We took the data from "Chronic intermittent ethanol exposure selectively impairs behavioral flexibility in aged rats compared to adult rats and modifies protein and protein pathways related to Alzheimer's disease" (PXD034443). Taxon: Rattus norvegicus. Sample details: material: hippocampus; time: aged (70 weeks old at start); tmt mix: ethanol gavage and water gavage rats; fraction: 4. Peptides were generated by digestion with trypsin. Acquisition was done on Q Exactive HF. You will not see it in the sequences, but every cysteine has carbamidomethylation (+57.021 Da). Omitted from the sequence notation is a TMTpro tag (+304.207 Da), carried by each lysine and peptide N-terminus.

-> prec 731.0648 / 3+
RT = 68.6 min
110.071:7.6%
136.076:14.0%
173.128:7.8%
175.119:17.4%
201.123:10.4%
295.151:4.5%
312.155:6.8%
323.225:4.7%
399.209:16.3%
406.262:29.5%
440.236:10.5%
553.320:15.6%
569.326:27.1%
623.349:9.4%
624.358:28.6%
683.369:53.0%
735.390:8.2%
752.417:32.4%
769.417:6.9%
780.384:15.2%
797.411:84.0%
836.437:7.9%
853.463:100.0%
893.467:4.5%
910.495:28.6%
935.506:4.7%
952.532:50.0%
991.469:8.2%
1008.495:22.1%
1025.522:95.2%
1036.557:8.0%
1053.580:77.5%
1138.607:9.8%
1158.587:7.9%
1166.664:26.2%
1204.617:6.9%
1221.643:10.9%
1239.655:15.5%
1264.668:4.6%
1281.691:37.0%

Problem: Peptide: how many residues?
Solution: 16 residues.

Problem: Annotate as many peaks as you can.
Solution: 175.119 -> y1+ | 440.236 -> y3+ | 553.320 -> y4+ | 624.358 -> y5+ | 752.417 -> y6+ | 853.463 -> y7+ | 952.532 -> y8+ | 1053.580 -> y9+ | 1166.664 -> y10+ | 1281.691 -> y11+ | 893.467 -> y15++ | 406.262 -> b1+ | 569.326 -> b2+ | 683.369 -> b3+ | 797.411 -> b4+ | 910.495 -> b5+ | 1025.522 -> b6+ | 1138.607 -> b7+ | 1239.655 -> b8+ | 295.151 -> y2-NH3+ | 735.390 -> y6-NH3+ | 836.437 -> y7-NH3+ | 935.506 -> y8-NH3+ | 1036.557 -> y9-NH3+ | 1264.668 -> y11-NH3+ | 780.384 -> b4-NH3+ | 1008.495 -> b6-NH3+ | 1221.643 -> b8-H2O+ | 769.417 -> a4+ | 173.128 -> int TV-CO | 201.123 -> int TV | 110.071 -> immonium H | 136.076 -> immonium Y

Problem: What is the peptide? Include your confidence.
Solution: TYNNLDITVTQALQHR
Estimated confidence: confident
Alternative assignments: none found

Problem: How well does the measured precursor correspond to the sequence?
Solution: Calc. m/z 731.0645, error +0.4 ppm.